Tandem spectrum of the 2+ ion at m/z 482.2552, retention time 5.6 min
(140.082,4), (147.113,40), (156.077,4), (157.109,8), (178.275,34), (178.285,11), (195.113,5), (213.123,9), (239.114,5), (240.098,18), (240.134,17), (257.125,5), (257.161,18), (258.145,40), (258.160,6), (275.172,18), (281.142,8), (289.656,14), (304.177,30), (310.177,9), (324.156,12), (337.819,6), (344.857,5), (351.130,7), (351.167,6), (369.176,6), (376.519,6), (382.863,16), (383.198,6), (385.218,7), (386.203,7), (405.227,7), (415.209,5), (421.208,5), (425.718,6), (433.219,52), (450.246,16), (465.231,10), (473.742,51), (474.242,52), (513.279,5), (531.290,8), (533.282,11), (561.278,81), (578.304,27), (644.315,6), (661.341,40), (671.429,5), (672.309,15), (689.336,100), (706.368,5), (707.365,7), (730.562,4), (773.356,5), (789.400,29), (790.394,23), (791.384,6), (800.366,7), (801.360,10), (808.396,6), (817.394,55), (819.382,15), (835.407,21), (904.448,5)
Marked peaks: y1 at 147.11, int. QQ at 257.13, y2-H2O at 257.16, y2-NH3 at 258.15, y2 at 275.17, b4²⁺ at 281.14, b2 at 304.18, y3-H2O at 385.22, y3-NH3 at 386.20, a3 at 405.23, b3-H2O at 415.21, b3 at 433.22, precursor-NH3²⁺ at 473.74, precursor-NH3²⁺+i at 474.24, y4-H2O at 513.28, y4 at 531.29, a4 at 533.28, b4 at 561.28, a5 at 661.34, b5-NH3 at 672.31, b5 at 689.34, a6 at 789.40, b6-NH3 at 800.37, b6 at 817.39
Leading candidate: RFEQQQK (0.99)
Modifications: none
Theoretical neutral mass: 962.4934 Da
Matched intensity: 63%
Bonds covered: 5 of 6

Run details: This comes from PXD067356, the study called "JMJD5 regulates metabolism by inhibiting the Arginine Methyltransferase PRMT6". Species in the dataset: Homo sapiens and Mus musculus. Recorded for this sample: genotype: JMJD5 catalytically dead mutant. Cleavage enzyme: trypsin. The instrument in this experiment was Orbitrap Fusion Lumos; ions were fragmented by HCD.